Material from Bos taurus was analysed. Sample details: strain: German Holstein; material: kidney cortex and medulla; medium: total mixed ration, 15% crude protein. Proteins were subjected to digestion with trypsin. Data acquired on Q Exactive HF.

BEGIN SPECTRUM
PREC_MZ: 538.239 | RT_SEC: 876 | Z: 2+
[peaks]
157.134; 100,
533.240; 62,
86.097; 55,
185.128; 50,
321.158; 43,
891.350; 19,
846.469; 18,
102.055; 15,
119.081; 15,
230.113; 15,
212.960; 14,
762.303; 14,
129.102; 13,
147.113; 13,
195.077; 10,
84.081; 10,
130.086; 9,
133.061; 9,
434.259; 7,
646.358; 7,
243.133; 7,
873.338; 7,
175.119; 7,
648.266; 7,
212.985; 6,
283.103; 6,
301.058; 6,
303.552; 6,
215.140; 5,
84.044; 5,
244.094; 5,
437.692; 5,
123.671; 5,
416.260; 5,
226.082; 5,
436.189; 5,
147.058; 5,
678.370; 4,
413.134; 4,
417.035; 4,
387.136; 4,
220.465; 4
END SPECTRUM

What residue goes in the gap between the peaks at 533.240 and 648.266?
A difference of 115.026 is observed; it matches aspartate (D), residue mass 115.027.

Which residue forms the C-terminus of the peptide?
That is lysine (K).

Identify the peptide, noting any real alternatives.
  ALENDPDC[+71.0371]K (very strong)

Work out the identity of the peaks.
84.04 -> imm E-18, 84.08 -> imm K-17, 86.10 -> imm L/I, 102.06 -> imm E, 129.10 -> y1-18, 130.09 -> y1-17, 147.11 -> y1, 157.13 -> a2, 185.13 -> b2, 215.14 -> int. LE-28, 226.08 -> int. EN-18, 243.13 -> int. LE, 244.09 -> int. EN, 321.16 -> y2, 387.14 -> int. PDC[+71.0371], 436.19 -> y3, 533.24 -> y4, 648.27 -> y5, 762.30 -> y6, 873.34 -> y7-18, 891.35 -> y7

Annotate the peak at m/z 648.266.
It is y5 at m/z 648.266: the last 5 residues (DPDCK), charge 1+.